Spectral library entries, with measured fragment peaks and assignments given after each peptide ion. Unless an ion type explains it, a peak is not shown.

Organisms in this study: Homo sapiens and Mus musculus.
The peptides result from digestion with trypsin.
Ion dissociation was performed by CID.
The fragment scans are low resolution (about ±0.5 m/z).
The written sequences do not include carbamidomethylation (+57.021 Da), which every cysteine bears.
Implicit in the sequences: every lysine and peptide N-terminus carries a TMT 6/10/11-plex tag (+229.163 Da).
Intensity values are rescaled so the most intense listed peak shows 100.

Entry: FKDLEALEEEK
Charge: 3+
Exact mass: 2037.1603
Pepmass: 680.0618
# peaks
425.2 <100> b3++,
546.3 <17> b5++,
376.3 <15> y1,
638.3 <12> b7++,
831.8 <10> y10++ or b10++,
674.3 <9> precursor-H2O+++,
702.8 <8> b8++,
634.2 <6> y3,
947.5 <5> y6,
652.8 <4> y9++,
763.5 <4> y4
$$$$
Probability: 0.99

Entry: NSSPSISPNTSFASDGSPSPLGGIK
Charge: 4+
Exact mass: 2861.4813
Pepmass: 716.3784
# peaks
707.9 <100> y13++,
499.2 <73> y8++,
815.2 <54> b6,
376.2 <53> y1,
902.2 <34> b7,
603.3 <28> y4,
571.3 <26> y10++,
546.2 <23> y3,
781.3 <20> y14++,
672.5 <19> y12++,
980.9 <17> y18++,
407.2 <16> y6++,
518.2 <15> b3,
489.2 <15> y2,
1025.7 <12> b19++
$$$$
Probability: 0.99

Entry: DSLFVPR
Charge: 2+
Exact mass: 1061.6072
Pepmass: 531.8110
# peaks
791.4 <100> b5,
522.9 <91> precursor-H2O++,
692.2 <79> b4,
718.4 <69> y6,
345.1 <44> b1,
693.3 <22> b4 13C,
545.2 <20> b3,
272.1 <20> y2,
432.0 <18> b2,
175.1 <13> y1,
719.4 <12> y6 13C,
518.2 <11> y4
$$$$
Probability: 0.98

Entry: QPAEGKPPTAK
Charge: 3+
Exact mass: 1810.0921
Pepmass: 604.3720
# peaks
535.3 <100> b6++,
727.2 <100> y10++,
742.6 <75> y5,
358.2 <59> b1,
578.8 <52> y7++,
598.6 <52> precursor-H2O+++,
683.0 <25> b9++,
330.2 <21> a1,
712.3 <20> b5,
655.4 <18> b4,
645.3 <11> y4,
376.2 <10> y1,
1069.5 <8> b6,
656.6 <7> b4 13C,
526.3 <5> b3
$$$$
Probability: 0.99